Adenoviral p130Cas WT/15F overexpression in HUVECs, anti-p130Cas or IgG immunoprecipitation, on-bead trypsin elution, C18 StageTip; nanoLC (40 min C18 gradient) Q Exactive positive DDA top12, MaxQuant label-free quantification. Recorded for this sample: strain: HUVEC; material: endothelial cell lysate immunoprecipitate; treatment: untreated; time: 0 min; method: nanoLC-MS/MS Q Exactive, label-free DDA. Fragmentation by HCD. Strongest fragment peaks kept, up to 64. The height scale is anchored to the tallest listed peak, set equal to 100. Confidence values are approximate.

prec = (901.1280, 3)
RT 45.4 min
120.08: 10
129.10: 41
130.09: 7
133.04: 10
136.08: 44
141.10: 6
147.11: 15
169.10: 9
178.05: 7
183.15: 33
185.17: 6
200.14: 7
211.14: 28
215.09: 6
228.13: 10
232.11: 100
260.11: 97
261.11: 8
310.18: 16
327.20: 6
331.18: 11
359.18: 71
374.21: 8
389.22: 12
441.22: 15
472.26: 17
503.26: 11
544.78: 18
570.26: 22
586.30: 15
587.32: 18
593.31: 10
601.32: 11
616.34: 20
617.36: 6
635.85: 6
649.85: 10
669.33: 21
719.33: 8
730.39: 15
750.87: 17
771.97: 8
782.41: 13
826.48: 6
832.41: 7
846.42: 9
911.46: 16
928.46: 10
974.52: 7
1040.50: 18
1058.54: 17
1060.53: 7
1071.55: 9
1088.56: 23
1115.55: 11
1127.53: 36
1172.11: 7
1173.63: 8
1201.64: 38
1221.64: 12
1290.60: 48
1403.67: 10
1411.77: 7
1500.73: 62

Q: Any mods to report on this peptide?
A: Yes (carbamidomethylation on C1).

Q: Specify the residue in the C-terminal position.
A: K = lysine.

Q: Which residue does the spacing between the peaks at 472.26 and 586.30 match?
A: The interval measures 114.04 and matches asparagine (N), residue mass 114.04.

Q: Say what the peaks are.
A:
y1 +K	147.11
y2 +Y	310.18
y3 +M	441.22
y4 +E	570.26
y5 +V	669.33
y6 +I	782.41
y7 +E	911.46
y8 +E	1040.50
y9 +S	1127.53
y10 +Y	1290.60
y11 +I	1403.67
y12 +P	1500.73
y12^2	750.87
y17^2	1058.54
y18^2 +N	1115.55
y19^2 +I	1172.11
y20^2 +V	1221.64
b2 +C[Carbamidomethyl]V	260.11
b3 +V	359.18
b4 +I	472.26
b5 +N	586.30
b7 +PY	846.42
b9 +KN	1088.56
b9^2	544.78
b10 +L	1201.64
b10^2	601.32
b11^2 +P	649.85
b12 +I	1411.77
y1-18	129.10
y1-17	130.09
a1	133.04
a2	232.11
a3	331.18
internal-LP-28	183.15
internal-IN-28	200.14
internal-LP	211.14
internal-IN	228.13
internal-VIN	327.20
internal-PIY	374.21
internal-PYK	389.22
internal-NPYK	503.26
internal-PYKNL	616.34
internal-PIYSEE	719.33
immonium Y	136.08

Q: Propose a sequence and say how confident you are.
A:
- C[Carbamidomethyl]VVINPYKNLPIYSEEIVEMYK (near certain, 99%)

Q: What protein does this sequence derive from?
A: Myosin-9 (MYH9, P35579), residues 118 to 139.

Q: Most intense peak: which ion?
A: Ion: a2. m/z: 232.11. Corresponds to the first 2 residues (CV), charge 1+, minus CO.

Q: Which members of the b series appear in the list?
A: b2, b3, b4, b5, b7, b9, b10, b11 and b12.